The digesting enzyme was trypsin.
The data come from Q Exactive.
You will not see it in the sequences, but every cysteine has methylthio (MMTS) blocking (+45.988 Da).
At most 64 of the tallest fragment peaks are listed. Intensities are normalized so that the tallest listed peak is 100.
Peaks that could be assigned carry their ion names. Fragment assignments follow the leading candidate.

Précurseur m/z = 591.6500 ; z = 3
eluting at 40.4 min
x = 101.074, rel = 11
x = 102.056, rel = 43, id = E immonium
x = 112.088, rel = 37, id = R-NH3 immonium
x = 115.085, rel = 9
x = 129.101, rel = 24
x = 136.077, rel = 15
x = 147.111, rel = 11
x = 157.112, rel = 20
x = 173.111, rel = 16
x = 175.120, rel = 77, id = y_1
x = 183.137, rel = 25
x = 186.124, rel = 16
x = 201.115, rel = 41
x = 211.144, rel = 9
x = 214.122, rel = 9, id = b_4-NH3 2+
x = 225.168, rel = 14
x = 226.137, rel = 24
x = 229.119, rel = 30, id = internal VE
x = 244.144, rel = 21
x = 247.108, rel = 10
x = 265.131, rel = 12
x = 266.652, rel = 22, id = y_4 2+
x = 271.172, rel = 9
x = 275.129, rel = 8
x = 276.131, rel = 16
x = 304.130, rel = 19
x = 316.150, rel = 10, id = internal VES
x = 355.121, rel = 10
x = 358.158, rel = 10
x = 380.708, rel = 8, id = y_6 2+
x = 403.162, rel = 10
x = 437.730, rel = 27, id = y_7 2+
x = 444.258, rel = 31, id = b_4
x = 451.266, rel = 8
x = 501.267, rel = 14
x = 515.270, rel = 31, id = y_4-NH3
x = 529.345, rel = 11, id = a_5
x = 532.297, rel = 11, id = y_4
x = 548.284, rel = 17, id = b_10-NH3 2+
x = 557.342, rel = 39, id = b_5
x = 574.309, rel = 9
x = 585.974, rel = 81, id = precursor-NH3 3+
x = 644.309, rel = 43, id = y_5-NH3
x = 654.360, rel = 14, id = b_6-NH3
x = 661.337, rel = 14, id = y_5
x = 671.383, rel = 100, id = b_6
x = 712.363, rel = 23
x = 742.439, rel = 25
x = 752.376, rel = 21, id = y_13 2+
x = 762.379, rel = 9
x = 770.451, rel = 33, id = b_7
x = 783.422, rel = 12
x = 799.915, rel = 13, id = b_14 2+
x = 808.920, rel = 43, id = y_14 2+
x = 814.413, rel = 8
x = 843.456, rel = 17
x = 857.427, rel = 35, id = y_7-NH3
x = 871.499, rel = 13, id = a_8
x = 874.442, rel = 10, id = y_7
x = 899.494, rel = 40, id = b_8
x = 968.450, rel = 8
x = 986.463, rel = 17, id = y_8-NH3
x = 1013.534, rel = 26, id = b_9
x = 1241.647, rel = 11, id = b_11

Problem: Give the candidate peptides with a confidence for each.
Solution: RLSSINVENVESNRR [99%]

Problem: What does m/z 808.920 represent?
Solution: m/z 808.920 is labelled y_14 2+, which refers to the last 14 residues (LSSINVENVESNRR), charge 2+.

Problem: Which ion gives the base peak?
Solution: m/z 671.383 is labelled b_6, which refers to the first 6 residues (RLSSIN), charge 1+.